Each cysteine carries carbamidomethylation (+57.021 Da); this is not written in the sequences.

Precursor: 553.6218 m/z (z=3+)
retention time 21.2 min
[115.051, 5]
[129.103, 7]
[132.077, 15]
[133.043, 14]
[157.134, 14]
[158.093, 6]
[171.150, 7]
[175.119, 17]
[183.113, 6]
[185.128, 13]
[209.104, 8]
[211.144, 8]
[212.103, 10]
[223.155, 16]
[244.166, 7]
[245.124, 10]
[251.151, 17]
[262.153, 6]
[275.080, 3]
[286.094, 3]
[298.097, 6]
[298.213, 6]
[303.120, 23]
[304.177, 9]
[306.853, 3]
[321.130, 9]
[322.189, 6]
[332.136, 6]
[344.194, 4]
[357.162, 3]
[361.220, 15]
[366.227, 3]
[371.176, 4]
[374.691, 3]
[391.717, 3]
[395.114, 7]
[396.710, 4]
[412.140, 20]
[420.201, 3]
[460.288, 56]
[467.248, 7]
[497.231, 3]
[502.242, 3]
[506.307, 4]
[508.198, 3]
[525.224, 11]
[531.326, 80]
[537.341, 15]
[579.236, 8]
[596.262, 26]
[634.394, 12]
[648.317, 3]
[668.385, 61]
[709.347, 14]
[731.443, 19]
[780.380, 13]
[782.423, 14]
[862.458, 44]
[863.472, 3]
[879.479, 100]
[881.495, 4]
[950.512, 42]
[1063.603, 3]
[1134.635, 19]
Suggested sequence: NCHLAIAPNHAVVSR
Estimated probability: 99%
PTMs: only the fixed ones
Chemical formula: C70H115N25O20S
Intensity explained: 79%
Cleavages seen: 13 of 14
Species: Mus musculus
Observed mass: 1657.844 Da
Residues the ladder does not order: N1-C2
Fragment assignments:
[115.051, 5] ?
[129.103, 7] ?
[132.077, 15] ?
[133.043, 14] imm C(cam)
[157.134, 14] internal LA-CO
[158.093, 6] y1-NH3
[171.150, 7] ?
[175.119, 17] y1
[183.113, 6] ?
[185.128, 13] internal LA
[209.104, 8] internal HA
[211.144, 8] ?
[212.103, 10] internal PN
[223.155, 16] internal HL-CO
[244.166, 7] ?
[245.124, 10] y2-NH3
[251.151, 17] internal HL
[262.153, 6] y2
[275.080, 3] b2
[286.094, 3] ?
[298.097, 6] internal CH
[298.213, 6] internal LAI
[303.120, 23] ?
[304.177, 9] ?
[306.853, 3] ?
[321.130, 9] ?
[322.189, 6] internal HLA
[332.136, 6] ?
[344.194, 4] y3-NH3
[357.162, 3] ?
[361.220, 15] y3
[366.227, 3] ?
[371.176, 4] ?
[374.691, 3] ?
[391.717, 3] y7++
[395.114, 7] b3-NH3
[396.710, 4] ?
[412.140, 20] b3
[420.201, 3] internal APNH
[460.288, 56] y4
[467.248, 7] y9-NH3++
[497.231, 3] a4
[502.242, 3] ?
[506.307, 4] ?
[508.198, 3] b4-NH3
[525.224, 11] b4
[531.326, 80] y5
[537.341, 15] ?
[579.236, 8] b5-NH3
[596.262, 26] b5
[634.394, 12] ?
[648.317, 3] ?
[668.385, 61] y6
[709.347, 14] b6
[731.443, 19] ?
[780.380, 13] b7
[782.423, 14] y7
[862.458, 44] y8-NH3
[863.472, 3] ?
[879.479, 100] y8
[881.495, 4] ?
[950.512, 42] y9
[1063.603, 3] y10
[1134.635, 19] y11

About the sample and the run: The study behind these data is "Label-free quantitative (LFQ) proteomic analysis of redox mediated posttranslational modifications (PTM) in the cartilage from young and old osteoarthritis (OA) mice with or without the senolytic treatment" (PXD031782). The sample originates from Mus musculus. Conditions of this sample: strain: C57BL/6; material: knee joint cartilage; health: osteoarthritis (anterior cruciate ligament transection). Digested with trypsin. Run on Q Exactive HF.